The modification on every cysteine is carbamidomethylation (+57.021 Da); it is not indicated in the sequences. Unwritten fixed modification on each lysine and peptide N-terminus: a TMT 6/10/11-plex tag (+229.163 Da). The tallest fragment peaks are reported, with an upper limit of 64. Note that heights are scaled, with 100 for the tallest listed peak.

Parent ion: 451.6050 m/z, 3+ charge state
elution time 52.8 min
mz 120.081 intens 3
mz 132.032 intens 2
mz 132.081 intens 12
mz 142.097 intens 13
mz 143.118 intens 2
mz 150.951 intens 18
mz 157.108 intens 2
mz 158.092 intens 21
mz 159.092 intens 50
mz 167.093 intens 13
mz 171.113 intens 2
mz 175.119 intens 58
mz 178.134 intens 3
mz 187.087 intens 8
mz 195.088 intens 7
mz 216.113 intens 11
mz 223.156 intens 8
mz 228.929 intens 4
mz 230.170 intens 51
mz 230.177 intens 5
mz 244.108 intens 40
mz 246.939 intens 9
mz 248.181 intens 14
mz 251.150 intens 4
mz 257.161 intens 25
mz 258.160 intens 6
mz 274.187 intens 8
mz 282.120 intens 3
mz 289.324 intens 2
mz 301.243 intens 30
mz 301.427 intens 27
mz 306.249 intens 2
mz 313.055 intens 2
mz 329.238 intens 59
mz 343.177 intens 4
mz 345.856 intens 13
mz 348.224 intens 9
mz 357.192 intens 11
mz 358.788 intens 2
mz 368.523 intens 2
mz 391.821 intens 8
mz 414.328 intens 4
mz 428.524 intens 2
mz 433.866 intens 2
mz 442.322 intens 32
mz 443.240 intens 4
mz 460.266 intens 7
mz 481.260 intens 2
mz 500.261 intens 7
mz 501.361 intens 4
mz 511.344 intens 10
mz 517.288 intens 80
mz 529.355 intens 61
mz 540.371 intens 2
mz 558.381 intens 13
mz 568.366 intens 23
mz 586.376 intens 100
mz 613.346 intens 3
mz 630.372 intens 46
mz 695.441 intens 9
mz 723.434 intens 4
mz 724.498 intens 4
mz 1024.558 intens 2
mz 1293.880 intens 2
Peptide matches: {"VISGHLGWVR": 0.99}
Mods: only the fixed ones
Error: +0.3 ppm
Protein: Pleiotropic regulator 1 (Plrg1, Q922V4)
Residues: 198-207
Organism: Mus musculus
Neutral mass: 1351.793 Da
Residues the ladder does not order: none
Annotated peaks: [(143.12, "int(LG-CO)"), (157.11, "y1-H2O"), (158.09, "y1-NH3"), (159.09, "W immonium"), (167.09, "int(GH-CO)"), (171.11, "int(LG)"), (175.12, "y1"), (195.09, "int(GH)"), (216.11, "int(GW-CO)"), (223.16, "int(HL-CO)"), (230.17, "cleaved tag"), (244.11, "int(GW)"), (251.15, "int(HL)"), (257.16, "y2-NH3"), (274.19, "y2"), (282.12, "int(SGH)"), (301.24, "a1"), (329.24, "b1"), (343.18, "int(GWV)"), (357.19, "int(LGW)"), (414.33, "a2"), (442.32, "b2"), (443.24, "y3-NH3"), (460.27, "y3"), (500.26, "y4-NH3"), (501.36, "a3"), (511.34, "b3-H2O"), (517.29, "y4"), (529.36, "b3"), (558.38, "a4"), (568.37, "b4-H2O"), (586.38, "b4"), (613.35, "y5-NH3"), (630.37, "y5"), (695.44, "a5"), (723.43, "b5")]

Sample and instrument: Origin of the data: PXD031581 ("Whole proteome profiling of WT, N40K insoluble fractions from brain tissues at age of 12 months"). Derived from Mus musculus. Sample conditions: run type: fraction series; material: hippocampus; time: 12 months of age; extract: RIPA-insoluble fraction (8 M urea, 2% SDS); tmt mix: wild type and N40K transgenic; fraction: 30. enzyme=trypsin. Acquisition details: instrument Q Exactive HF, fragmentation HCD.